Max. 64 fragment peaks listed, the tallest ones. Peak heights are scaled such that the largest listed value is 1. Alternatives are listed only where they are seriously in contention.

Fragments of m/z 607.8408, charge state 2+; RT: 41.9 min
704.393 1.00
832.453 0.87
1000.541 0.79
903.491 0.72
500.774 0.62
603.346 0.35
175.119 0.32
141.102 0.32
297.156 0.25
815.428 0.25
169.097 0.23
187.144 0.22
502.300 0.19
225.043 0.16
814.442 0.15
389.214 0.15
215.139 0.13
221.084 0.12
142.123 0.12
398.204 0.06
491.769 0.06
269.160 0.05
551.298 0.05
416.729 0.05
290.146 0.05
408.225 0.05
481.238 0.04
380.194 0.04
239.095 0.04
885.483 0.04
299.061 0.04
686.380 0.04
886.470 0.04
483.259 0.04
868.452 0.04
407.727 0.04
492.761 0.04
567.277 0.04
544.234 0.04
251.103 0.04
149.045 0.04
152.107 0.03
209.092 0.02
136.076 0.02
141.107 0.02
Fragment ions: 175.119 (y1 +R) | 290.146 (y2 +D) | 389.214 (y3 +V) | 502.300 (y4 +L) | 603.346 (y5 +T) | 704.393 (y6 +T) | 832.453 (y7 +Q) | 416.729 (y7(2+)) | 903.491 (y8 +A) | 1000.541 (y9 +P) | 500.774 (y9(2+)) | 551.298 (y10(2+) +T) | 215.139 (b2 +LT) | 686.380 (y6-18) | 814.442 (y7-18) | 815.428 (y7-17) | 407.727 (y7-18(2+)) | 885.483 (y8-18) | 886.470 (y8-17) | 491.769 (y9-18(2+)) | 187.144 (a2) | 141.102 (internal PA-28) | 169.097 (internal PA) | 297.156 (internal PAQ) | 398.204 (internal TPAQ)
Ranking: {"LTPAQTTLVDR": 0.99}
Modified residues: none | Chemical formula: C52H91N15O18 | Calculated monoisotopic mass: 1213.6667 Da | Explained intensity: 87% | Backbone bonds with an ion: 10 of 10 | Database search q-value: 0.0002 | Species: Mus musculus | Precursor neutral mass: 1213.667 Da

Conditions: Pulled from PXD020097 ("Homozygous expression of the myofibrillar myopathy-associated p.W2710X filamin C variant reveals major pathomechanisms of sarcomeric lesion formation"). The sample derives from Mus musculus. Experimental condition: material: soleus muscle fiber sarcoplasm, laser-microdissected; extract: tryptic digest. The proteins underwent trypsin digestion. The spectra were recorded on Q Exactive.